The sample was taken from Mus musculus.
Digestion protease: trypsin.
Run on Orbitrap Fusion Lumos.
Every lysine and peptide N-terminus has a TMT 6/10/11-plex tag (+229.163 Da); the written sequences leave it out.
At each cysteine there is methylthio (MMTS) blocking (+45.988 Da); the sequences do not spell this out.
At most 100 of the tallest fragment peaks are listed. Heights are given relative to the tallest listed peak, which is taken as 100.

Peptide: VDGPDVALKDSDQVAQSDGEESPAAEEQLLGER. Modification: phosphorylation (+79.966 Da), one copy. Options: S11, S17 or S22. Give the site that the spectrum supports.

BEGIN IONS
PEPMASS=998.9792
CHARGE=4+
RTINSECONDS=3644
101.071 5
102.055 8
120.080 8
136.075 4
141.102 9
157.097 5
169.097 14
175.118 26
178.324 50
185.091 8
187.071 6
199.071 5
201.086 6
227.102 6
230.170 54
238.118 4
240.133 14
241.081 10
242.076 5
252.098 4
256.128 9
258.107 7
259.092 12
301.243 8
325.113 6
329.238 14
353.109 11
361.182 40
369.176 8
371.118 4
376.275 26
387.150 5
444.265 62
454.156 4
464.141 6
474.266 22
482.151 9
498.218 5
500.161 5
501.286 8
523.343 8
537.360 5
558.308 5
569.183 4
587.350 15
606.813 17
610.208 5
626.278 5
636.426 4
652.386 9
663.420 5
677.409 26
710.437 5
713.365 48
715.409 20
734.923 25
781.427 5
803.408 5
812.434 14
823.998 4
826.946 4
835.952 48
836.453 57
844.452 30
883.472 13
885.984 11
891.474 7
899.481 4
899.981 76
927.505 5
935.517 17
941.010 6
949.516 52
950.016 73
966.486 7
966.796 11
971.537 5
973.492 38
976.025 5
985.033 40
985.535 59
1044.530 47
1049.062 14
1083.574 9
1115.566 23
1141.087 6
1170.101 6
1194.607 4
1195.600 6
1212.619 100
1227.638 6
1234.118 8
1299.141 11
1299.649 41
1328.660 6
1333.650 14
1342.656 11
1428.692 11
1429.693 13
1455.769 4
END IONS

The residue carrying it is S17: VDGPDVALKDSDQVAQS[Phospho]DGEESPAAEEQLLGER. Agreement with y12 at 1299.649 and y13 at 1428.692 is found for S17 but not for S22. There is a fit between b12++ at 835.952, b13++ at 899.981 and b14++ at 949.516 and S17, and none between b12++ at 835.952, b13++ at 899.981 and b14++ at 949.516 and S11.

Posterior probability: 98%
Labelled peaks:
mz,ion
101.071,immonium Q
102.055,immonium E
141.102,internal PA-CO
157.097,internal SP-CO
169.097,internal PA
175.118,y1
185.091,internal SP
187.071,internal GE
201.086,internal AE
230.170,intact tag
238.118,internal SPA-H2O
240.133,internal PAA
241.081,internal EE-H2O
256.128,internal SPA
258.107,internal EQ
259.092,internal EE
301.243,a1
329.238,b1
361.182,y3
369.176,internal GPDV
387.150,internal EEQ
444.265,b2
474.266,y4
498.218,internal PAAEE
501.286,b3
587.350,y5
606.813,y11++
626.278,internal PAAEEQ
677.409,b9++
713.365,b5
715.409,y6
734.923,b10++
812.434,b6
826.946,b12-H2O++
835.952,b12++
836.453,b12++ isotope
844.452,y7
883.472,b7
891.474,b13-NH3++
899.981,b13++
941.010,b14-NH3++
949.516,b14++
950.016,b14++ isotope
973.492,y8
976.025,b15-H2O++
985.033,b15++
985.535,b15++ isotope
1044.530,y9
1049.062,b16++
1083.574,b17-H3PO4++
1115.566,y10
1141.087,b18-H3PO4++
1194.607,y11-H2O
1195.600,y11-NH3
1212.619,y11
1234.118,b20-H3PO4++
1299.649,y12
1428.692,y13
1429.693,y13 isotope